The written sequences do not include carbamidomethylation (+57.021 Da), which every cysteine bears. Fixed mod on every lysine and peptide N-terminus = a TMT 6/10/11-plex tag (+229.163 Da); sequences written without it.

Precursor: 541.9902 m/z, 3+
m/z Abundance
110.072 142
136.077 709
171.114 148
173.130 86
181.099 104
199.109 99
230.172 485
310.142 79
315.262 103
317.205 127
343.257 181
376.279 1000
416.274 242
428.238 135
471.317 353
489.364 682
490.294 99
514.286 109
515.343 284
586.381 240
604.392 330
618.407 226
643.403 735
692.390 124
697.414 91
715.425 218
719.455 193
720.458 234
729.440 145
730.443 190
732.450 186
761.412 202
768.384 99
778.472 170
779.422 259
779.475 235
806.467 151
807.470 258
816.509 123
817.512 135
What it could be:
1) IM(ox)TTSIQDIK (very high)
Modified residues: oxidation on M2
Formula: C65[13C]8H128N14[15N]2O22S
Theoretical neutral mass: 1622.9319 Da
Error: +10.4 ppm
Explained intensity: 42%
Bond coverage: 8 of 9
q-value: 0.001
Protein: Methyl-accepting chemotaxis sensory transducer (Dhaf_4040, B8FT34)
Position in protein: 51-60
Observed mass: 1622.949 Da
Residues the ladder does not order: none
Fragment matches:
  230.172 tag ion
  315.262 a1
  343.257 b1
  376.279 y1
  489.364 y2
  490.294 b2
  586.381 y3-H2O
  604.392 y3
  692.390 b4
  715.425 y4-NH3
  732.450 y4
  761.412 b5-H2O
  779.422 b5

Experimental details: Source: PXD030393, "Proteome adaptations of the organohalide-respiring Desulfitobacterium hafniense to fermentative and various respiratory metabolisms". The biological material was derived from Desulfitobacterium hafniense DCB-2. Sample conditions: strain: DCB-2; material: cells; extract: OFF-Gel peptide fraction; fraction: 04. Digestion of the proteins employed trypsin. Spectra from Orbitrap Fusion Lumos, fragmentation method HCD.